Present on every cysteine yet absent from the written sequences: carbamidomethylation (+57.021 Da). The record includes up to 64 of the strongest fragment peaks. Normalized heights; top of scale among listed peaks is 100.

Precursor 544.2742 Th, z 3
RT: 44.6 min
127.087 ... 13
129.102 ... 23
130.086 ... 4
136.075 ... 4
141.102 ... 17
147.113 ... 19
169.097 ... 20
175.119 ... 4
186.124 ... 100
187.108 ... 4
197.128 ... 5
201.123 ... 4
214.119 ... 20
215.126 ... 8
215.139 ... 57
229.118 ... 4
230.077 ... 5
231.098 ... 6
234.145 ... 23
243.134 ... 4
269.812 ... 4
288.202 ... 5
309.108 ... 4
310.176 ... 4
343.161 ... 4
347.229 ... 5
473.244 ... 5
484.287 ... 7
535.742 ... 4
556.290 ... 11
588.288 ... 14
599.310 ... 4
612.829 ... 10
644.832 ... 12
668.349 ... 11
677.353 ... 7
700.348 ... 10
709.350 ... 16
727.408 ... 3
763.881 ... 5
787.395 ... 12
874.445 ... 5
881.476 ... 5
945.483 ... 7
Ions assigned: 129.102 y1-H2O | 130.086 y1-NH3 | 147.113 y1 | 186.124 a2 | 197.128 internal-LT-H2O | 201.123 internal-IS | 214.119 b2 | 215.139 internal-LT | 229.118 internal-VE | 231.098 internal-TE | 234.145 y2 | 243.134 internal-EL | 343.161 b3 | 347.229 y3 | 473.244 y8++ | 484.287 y4 | 556.290 y10-CH4SO++ | 588.288 y10++ | 599.310 y5 | 612.829 y11-CH4SO++ | 644.832 y11++ | 677.353 y12-CH4SO++ | 700.348 y12-H2O++ | 709.350 y12++ | 727.408 y6 | 874.445 y7 | 945.483 y8
Putative IDs:
1. NVELTEAM[Oxidation]KDHISK	99%
Theoretical neutral mass: 1629.8032 Da; Matched intensity: 75%; Cleavages seen: 11 of 13; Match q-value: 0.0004; Neutral mass: 1629.801 Da; Order not fixed by the main ion series: N1-V2, T5-E6

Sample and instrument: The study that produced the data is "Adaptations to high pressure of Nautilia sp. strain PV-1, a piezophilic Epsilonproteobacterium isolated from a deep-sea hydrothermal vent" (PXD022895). Sample species: Nautilia sp. PV-1. The proteins had been digested by trypsin. The experiment used Q Exactive HF as its mass spectrometer.